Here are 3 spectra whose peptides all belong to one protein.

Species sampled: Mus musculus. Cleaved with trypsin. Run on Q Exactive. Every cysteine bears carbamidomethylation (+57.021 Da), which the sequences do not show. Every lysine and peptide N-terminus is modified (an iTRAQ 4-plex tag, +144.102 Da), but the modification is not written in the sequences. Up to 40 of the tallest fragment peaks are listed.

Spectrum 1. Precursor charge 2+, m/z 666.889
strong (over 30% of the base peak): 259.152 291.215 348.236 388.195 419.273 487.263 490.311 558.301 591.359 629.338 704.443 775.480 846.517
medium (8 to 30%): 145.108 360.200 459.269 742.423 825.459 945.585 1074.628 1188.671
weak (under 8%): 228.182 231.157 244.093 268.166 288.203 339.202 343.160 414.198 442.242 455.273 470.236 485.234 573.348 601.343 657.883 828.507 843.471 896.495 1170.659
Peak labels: 145.108 whole tag, 231.157 a1, 259.152 b1, 291.215 y1, 348.236 y2, 360.200 a2, 388.195 b2, 419.273 y3, 459.269 a3, 470.236 b3-NH3, 487.263 b3, 490.311 y4, 558.301 b4, 573.348 y5-H2O, 591.359 y5, 601.343 a5, 629.338 b5, 657.883 parent-H2O++, 704.443 y6, 742.423 b6, 775.480 y7, 825.459 b7-H2O, 828.507 y8-H2O, 843.471 b7, 846.517 y8, 896.495 b8-H2O, 945.585 y9, 1074.628 y10
Likeliest peptide: NEVAALTAAGK
Probability: 0.99

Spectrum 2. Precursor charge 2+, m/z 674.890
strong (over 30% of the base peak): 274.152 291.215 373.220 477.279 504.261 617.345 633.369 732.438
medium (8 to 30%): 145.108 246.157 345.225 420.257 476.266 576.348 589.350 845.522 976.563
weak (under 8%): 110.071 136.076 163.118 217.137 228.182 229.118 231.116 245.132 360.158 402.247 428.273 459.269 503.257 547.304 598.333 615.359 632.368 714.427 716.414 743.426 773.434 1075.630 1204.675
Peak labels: 145.108 whole tag, 217.137 int MI-CO, 231.116 int VM, 245.132 int MI, 246.157 a1, 274.152 b1, 291.215 y1, 345.225 a2, 373.220 b2, 402.247 y2-H2O, 420.257 y2, 459.269 y3-H2O, 476.266 a3, 477.279 y3, 504.261 b3, 576.348 y4, 589.350 a4, 615.359 y5-H2O, 617.345 b4, 633.369 y5, 714.427 y6-H2O, 716.414 b5, 732.438 y6, 773.434 b6, 845.522 y7, 976.563 y8, 1075.630 y9
Likeliest peptide: EVMIVGVGEK
Probability: 0.99

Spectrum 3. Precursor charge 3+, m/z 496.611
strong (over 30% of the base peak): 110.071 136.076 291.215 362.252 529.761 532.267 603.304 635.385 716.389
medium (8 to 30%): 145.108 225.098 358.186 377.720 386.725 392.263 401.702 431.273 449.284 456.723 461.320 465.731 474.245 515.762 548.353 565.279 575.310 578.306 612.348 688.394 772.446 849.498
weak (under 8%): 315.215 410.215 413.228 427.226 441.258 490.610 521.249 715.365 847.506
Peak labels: 110.071 imm H, 145.108 whole tag, 225.098 int HS, 291.215 y1, 315.215 b2, 362.252 y2, 377.720 y6-H2O++, 386.725 y6++, 427.226 b7++, 461.320 y3, 490.610 parent-H2O+++, 532.267 b4, 548.353 y4, 575.310 a5, 578.306 y10-H2O++, 603.304 b5, 635.385 y5, 688.394 a6, 716.389 b6, 772.446 y6
Likeliest peptide: GLCGAIHSSVAK
Probability: 0.99

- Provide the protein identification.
  ATP synthase F(1) complex subunit gamma, mitochondrial (Atp5f1c, Q91VR2).

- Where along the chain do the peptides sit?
  GLCGAIHSSVAK (101-112), NEVAALTAAGK (116-126), EVMIVGVGEK (127-136).

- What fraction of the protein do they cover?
  The coverage comes to 33 of 298 residues, or 11%.